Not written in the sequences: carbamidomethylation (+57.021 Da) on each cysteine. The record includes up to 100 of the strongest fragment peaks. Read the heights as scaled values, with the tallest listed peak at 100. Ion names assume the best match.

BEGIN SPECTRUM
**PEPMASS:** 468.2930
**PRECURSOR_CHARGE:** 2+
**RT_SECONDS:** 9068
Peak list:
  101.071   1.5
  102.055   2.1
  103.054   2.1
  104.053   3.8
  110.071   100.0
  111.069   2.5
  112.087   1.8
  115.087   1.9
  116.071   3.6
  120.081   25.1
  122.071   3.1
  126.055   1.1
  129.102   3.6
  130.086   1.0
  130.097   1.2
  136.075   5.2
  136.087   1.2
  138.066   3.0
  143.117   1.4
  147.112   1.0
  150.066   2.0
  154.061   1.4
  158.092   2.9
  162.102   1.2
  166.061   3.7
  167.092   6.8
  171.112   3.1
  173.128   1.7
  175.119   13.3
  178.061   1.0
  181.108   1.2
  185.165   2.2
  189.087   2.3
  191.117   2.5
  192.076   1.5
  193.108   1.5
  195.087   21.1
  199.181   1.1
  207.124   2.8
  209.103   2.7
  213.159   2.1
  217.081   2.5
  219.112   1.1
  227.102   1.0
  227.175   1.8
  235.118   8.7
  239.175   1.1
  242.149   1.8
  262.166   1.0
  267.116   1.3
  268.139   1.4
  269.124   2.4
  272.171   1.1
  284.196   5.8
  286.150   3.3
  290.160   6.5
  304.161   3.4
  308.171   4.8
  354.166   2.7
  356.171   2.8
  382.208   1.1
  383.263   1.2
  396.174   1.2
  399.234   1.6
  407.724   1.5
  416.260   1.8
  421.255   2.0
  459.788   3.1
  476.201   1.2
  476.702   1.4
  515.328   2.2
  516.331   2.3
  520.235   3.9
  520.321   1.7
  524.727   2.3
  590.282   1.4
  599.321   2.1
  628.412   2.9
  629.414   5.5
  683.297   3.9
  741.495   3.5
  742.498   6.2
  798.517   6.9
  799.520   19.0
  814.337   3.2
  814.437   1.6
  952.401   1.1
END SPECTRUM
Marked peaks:
y(1)+	175.119
y(3)+	416.260
y(4)+	515.328
y(5)+	628.412
y(6)+	741.495
y(7)+	798.517
b(2)+	195.087
b(3)+	308.171
b(4)+	421.255
b(5)+	520.321
y(1)-NH3+	158.092
y(2)-NH3+	286.150
y(3)-NH3+	399.234
b(3)-H2O+	290.160
a(2)+	167.092
GL-CO internal	143.117
GL internal	171.112
LV-CO internal	185.165
LL-CO internal	199.181
LV internal	213.159
LL internal	227.175
LQ internal	242.149
GLL internal	284.196
GLLV internal	383.263
immonium Q	101.071
immonium H	110.071
immonium R-NH3	112.087
Suggested sequence: HGLLVLQR (prob. 99%)
Molecular formula: C42H74N14O10 | Explained intensity: 53% | Cleavages seen: 6 of 7 | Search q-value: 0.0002 | Precursor neutral mass: 934.571 Da | Residues the ladder does not order: L6-Q7

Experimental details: The sample under study is from Brugia malayi. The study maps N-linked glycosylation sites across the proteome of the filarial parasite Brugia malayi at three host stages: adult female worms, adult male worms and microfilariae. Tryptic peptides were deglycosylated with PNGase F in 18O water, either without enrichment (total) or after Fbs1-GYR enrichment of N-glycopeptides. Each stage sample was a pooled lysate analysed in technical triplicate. Sample details: material: whole worms; time: adult male; treatment: PNGase F deglycosylation in 18O water; extract: total tryptic peptides (no enrichment). Digestion: trypsin. The instrument in this experiment was Q Exactive.